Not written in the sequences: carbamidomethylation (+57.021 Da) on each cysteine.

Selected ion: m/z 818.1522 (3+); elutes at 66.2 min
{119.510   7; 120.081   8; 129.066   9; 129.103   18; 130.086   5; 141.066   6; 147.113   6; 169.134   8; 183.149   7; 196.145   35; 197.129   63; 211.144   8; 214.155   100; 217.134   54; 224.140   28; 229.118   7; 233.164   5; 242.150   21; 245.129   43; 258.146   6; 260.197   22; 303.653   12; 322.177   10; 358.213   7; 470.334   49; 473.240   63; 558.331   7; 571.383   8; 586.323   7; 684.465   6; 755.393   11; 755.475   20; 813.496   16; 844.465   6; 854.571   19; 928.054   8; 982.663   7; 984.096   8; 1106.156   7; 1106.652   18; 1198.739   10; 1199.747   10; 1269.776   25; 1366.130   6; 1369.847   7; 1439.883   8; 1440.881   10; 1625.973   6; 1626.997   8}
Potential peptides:
- QLPFIDISVAVATDKGLLTPIIK: 0.99
Mods: none
Precursor mass error: -0.2 ppm
Matched intensity: 72%
Bond coverage: 13 of 22
Source protein: Pyruvate dehydrogenase protein X component, mitochondrial (PDHX, O00330)
Protein positions: 357-379
Organism: Homo sapiens
Measured neutral mass: 2451.435 Da
Residues the ladder does not order: Q1-L2, P3-F4, I5-I7, S8-V9, A10-V11, T13-D14, G16-L17, P20-I21
Explained peaks: 120.081 is imm. F, 129.103 is y1-H2O, 130.086 is y1-NH3, 147.113 is y1, 183.149 is int. LP-CO, 211.144 is int. LP, 214.155 is a2, 217.134 is int. PF-CO, 224.140 is b2-H2O, 229.118 is int. ID, 242.150 is b2, 245.129 is int. PF, 258.146 is int. SVA, 260.197 is y2, 322.177 is b3-NH3, 358.213 is int. LPF, 470.334 is y4, 473.240 is int. PFID, 571.383 is y5, 586.323 is int. PFIDI, 684.465 is y6, 813.496 is y16 2+, 854.571 is y8, 982.663 is y9, 984.096 is y19 2+, 1106.156 is y21 2+, 1198.739 is y11, 1199.747 is y11 isotope, 1269.776 is y12, 1439.883 is y14, 1440.881 is y14 isotope, 1625.973 is y16

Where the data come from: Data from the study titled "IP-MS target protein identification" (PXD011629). Recorded for this sample: material: SDS-PAGE gel band of immunoprecipitate; treatment: immunoprecipitation with monoclonal antibody; extract: antibody pull-down, in-gel digest. Protease: trypsin. Peptide fragmentation: HCD.